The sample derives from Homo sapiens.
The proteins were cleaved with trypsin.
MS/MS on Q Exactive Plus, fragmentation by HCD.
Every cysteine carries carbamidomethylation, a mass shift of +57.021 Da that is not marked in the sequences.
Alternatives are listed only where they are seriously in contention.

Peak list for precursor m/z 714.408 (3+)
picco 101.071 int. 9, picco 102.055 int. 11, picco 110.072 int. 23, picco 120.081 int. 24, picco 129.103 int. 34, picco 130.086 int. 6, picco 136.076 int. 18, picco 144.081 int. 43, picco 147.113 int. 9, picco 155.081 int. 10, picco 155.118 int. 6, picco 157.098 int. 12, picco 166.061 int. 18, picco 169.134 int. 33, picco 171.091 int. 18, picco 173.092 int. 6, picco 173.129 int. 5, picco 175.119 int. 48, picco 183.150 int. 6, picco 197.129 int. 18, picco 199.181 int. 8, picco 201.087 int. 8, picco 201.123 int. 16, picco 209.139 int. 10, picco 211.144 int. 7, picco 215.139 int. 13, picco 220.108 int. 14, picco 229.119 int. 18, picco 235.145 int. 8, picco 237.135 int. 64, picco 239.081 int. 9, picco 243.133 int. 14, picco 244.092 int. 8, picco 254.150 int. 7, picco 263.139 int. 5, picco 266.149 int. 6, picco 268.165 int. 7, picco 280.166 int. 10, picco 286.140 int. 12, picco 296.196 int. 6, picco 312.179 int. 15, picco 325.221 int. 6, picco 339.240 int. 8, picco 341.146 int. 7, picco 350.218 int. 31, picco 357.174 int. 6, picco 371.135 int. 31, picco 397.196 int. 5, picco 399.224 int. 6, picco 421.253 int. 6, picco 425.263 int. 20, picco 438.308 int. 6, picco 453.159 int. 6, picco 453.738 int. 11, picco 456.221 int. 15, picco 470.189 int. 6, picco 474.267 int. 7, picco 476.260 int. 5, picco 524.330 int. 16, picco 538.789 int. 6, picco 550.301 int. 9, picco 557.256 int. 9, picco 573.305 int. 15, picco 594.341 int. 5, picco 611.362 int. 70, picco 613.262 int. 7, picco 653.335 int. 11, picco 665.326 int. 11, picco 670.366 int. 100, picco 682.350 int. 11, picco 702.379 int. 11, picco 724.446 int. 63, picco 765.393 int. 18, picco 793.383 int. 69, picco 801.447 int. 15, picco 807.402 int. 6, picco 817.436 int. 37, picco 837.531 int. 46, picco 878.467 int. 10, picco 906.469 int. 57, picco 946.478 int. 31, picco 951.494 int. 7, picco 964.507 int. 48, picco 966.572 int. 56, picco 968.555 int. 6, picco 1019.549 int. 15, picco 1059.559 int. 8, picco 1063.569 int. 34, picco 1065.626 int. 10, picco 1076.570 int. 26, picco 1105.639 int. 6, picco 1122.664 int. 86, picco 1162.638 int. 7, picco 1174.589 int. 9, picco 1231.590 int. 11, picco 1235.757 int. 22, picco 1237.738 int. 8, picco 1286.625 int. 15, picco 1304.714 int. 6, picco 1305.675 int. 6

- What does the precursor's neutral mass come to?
  2140.202 Da, calculated as (m/z − 1.00728) × 3.

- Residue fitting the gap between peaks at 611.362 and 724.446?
  gap=113.084; residue=leucine or isoleucine (L/I); residue mass=113.084

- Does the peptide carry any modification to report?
  No, none to report.

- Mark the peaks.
  175.119 y1, 312.179 y2, 425.263 y3, 524.330 y4, 611.362 y5, 724.446 y6, 837.531 y7, 966.572 y8, 1122.664 y10, 1235.757 y11, 237.135 b2, 350.218 b3, 421.253 b4, 550.301 b5, 665.326 b6, 793.383 b7, 397.196 b7^2, 906.469 b8, 453.738 b8^2, 1019.549 b9, 1076.570 b10, 538.789 b10^2, 594.341 y5-NH3, 1105.639 y10-NH3, 209.139 a2, 765.393 a7, 878.467 a8, 129.103 internal-GV-CO, 157.098 internal-GV, 173.092 internal-AE-CO, 173.129 internal-LS-CO, 201.087 internal-AE, 201.123 internal-LS, 215.139 internal-EL-CO, 229.119 internal-VE, 243.133 internal-EL, 244.092 internal-DQ, 286.140 internal-GVE, 357.174 internal-DQL, 399.224 internal-IGVE, 101.071 Q immonium, 102.055 E immonium, 110.072 H immonium

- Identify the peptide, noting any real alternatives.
  VHIAEDQLIGVELLSVLHR
Certainty: 99%

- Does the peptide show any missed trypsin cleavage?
  None were missed.

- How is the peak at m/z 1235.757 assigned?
  That peak, m/z 1235.757, is y11: the last 11 residues (IGVELLSVLHR), charge 1+.